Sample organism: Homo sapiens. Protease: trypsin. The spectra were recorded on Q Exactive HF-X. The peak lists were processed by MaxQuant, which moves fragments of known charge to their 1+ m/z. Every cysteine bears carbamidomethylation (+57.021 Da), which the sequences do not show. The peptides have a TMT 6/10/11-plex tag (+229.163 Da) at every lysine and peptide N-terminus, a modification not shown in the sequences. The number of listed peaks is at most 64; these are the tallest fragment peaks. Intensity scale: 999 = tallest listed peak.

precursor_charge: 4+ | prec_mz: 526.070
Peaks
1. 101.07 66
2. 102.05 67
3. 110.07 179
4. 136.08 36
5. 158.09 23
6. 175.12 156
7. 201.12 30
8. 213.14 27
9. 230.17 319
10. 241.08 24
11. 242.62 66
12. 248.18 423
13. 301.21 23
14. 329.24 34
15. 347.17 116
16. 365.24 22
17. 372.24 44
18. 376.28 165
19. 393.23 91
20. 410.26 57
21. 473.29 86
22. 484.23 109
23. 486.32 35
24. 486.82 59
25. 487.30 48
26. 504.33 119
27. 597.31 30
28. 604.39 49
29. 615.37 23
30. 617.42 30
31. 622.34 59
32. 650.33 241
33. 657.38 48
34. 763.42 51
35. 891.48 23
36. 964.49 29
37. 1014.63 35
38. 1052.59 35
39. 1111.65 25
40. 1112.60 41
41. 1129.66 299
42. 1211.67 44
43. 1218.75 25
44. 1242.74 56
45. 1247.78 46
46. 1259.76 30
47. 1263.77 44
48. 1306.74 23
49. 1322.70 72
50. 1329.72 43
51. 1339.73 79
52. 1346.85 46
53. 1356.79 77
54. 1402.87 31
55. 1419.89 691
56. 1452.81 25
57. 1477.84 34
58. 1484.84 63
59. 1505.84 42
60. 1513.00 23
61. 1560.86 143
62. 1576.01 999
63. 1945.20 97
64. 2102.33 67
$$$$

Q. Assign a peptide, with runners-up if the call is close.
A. AATPSKDINQLQK [very high]

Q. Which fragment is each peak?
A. 101.07 (imm Q); 230.17 (tag ion); 301.21 (b1); 372.24 (b2); 376.28 (y1); 473.29 (b3); 486.32 (y2-H2O); 487.30 (y2-NH3); 504.33 (y2); 617.42 (y3); 657.38 (b5); 1014.63 (b6); 1111.65 (b7-H2O); 1129.66 (b7); 1242.74 (b8); 1356.79 (b9); 1484.84 (b10)

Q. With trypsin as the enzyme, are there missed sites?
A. The chain stayed uncut after K6, which makes 1.

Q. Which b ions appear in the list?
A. b1, b2, b3, b5, b6, b7, b8, b9 and b10.

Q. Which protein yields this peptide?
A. Villin-like protein (VILL, O15195), residues 236 to 248.